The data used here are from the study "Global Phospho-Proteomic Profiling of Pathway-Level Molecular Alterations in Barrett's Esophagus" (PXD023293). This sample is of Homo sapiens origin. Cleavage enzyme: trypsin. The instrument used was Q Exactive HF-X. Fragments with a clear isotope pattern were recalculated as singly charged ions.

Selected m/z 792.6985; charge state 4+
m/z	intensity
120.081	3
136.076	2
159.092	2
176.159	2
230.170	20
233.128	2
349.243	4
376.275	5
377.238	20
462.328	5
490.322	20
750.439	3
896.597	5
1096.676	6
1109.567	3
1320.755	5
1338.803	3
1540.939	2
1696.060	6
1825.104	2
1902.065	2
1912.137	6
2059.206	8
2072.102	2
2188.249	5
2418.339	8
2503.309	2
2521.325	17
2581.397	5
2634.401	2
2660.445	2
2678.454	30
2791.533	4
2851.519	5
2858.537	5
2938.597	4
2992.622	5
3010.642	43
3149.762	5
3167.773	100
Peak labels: 376.275 is y1 | 896.597 is y3 | 1096.676 is y5 | 1338.803 is y7 | 1696.060 is y8 | 1825.104 is y9 | 1912.137 is y10 | 2059.206 is y11 | 2188.249 is y12 | 2418.339 is y14 | 2581.397 is y15 | 2678.454 is y16 | 2791.533 is y17 | 377.238 is b1 | 490.322 is b2 | 750.439 is b4 | 1109.567 is b7 | 2072.102 is b13 | 2660.445 is y16-H2O | 349.243 is a1 | 462.328 is a2 | 3167.773 is parent | 120.081 is imm(F) | 136.076 is imm(Y) | 230.170 is tag ion
Matches:
#1 (tmt)-FIPYTEEFSEK(tmt)LEAEYK(tmt)K(tmt) [99%]
Modified residues: a TMT 6/10/11-plex tag on the N-terminus, a TMT 6/10/11-plex tag on K11, a TMT 6/10/11-plex tag on K17 and a TMT 6/10/11-plex tag on K18
Molecular formula: C138[13C]16H235N25[15N]4O41
Calculated mass: 3166.7613 Da
Precursor mass error: +1.1 ppm
Intensity explained: 73%
Backbone bonds with an ion: 13 of 17
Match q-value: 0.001
Species: Homo sapiens
Residues the ladder does not order: T5-E6, L12-E13, A14-E15, Y16-K17